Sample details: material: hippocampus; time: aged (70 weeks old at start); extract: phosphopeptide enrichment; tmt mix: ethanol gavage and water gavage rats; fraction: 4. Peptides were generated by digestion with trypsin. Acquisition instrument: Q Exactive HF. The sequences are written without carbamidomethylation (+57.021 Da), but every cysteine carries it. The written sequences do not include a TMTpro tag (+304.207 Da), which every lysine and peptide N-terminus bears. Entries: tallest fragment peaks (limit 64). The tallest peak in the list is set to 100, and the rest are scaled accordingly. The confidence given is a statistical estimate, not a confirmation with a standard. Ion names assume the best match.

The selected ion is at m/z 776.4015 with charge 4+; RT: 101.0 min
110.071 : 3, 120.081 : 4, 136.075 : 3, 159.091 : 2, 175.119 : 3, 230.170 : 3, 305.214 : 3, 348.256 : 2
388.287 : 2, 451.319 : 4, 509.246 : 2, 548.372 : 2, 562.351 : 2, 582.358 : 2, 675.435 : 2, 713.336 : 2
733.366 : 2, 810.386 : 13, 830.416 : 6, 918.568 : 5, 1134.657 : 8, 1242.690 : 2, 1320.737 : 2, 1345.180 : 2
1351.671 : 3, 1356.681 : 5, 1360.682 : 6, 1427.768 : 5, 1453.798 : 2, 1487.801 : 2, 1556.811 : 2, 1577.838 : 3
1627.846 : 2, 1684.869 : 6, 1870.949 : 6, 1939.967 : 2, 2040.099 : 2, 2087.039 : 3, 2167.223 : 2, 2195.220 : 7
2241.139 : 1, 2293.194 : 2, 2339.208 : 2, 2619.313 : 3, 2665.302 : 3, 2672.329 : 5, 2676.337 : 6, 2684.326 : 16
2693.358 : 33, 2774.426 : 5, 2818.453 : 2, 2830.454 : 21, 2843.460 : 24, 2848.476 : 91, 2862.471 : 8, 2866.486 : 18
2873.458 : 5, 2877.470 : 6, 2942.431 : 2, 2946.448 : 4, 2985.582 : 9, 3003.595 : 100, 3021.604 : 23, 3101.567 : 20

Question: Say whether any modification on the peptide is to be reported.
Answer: Yes. On the peptide: phosphorylation on S8.

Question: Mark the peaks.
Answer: Imm-F at 120.081 | Imm-Y at 136.075 | Imm-W at 159.091 | y1 at 175.119 | cleaved tag at 305.214 | y5 at 509.246 | b3 at 562.351 | b4 at 675.435 | y7 at 713.336 | y8 at 810.386 | b6 at 918.568 | b8-H3PO4 at 1134.657 | y9 at 1242.690 | b9-H3PO4 at 1320.737 | y11 at 1427.768 | y12 at 1556.811 | b12-H3PO4 at 1577.838 | y13 at 1627.846 | y14 at 1684.869 | y15 at 1870.949 | y16-H3PO4 at 1939.967 | y17-H3PO4 at 2087.039 | b15-H3PO4 at 2195.220 | b15 at 2293.194

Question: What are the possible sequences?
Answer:
#1 GLSLSRFS[+79.9663]WGAEGQKPGFGYGGR 0.98

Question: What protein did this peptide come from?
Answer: Myelin basic protein (Mbp, P02688), residues 132 to 154.

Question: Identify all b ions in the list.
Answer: b3, b4, b6 and b15.